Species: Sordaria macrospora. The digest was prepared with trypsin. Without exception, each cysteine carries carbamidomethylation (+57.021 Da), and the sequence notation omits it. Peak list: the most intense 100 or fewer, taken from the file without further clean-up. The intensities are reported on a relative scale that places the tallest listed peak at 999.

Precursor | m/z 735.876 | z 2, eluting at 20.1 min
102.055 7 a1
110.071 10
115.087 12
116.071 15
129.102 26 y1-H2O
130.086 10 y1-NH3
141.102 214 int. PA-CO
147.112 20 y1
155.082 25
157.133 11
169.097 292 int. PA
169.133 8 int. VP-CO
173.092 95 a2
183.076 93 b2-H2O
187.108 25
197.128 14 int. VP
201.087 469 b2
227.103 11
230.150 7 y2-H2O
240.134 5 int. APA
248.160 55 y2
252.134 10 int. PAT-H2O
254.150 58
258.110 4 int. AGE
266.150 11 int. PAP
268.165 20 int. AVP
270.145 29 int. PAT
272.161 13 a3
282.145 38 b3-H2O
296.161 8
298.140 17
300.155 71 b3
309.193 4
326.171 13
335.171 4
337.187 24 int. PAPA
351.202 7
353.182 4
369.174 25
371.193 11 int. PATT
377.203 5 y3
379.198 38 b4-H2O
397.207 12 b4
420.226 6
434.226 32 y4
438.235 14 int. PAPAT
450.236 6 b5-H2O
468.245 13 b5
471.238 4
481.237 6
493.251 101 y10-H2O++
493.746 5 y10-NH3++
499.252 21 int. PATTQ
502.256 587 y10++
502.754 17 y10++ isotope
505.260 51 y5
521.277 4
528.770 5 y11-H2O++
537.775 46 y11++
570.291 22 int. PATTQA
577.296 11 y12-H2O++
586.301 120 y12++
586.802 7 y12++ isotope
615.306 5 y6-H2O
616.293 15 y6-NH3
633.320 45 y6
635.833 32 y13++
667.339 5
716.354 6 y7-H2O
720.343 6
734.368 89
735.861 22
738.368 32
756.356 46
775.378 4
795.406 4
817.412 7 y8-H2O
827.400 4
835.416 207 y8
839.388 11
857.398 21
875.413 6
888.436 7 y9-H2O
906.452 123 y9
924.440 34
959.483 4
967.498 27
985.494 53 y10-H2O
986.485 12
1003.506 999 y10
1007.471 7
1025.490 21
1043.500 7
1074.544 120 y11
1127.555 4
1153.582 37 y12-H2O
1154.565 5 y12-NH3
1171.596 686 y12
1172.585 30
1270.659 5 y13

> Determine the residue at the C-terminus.
Residue: lysine (K).

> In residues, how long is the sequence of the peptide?
15 amino acid residues.

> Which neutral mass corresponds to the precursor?
1469.737 Da, i.e. (m/z − 1.00728) × 2.

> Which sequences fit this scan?
EAVPAPATTQAGETK
ID confidence: confident, 99%

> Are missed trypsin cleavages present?
None were missed.

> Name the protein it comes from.
PWWP domain-containing protein (SMACR_04341, A0A8S9A1I4), residues 24 to 38.

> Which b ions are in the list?
b2, b3, b4 and b5.

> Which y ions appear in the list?
y1, y2, y3, y4, y5, y6, y8, y9, y10, y11, y12 and y13.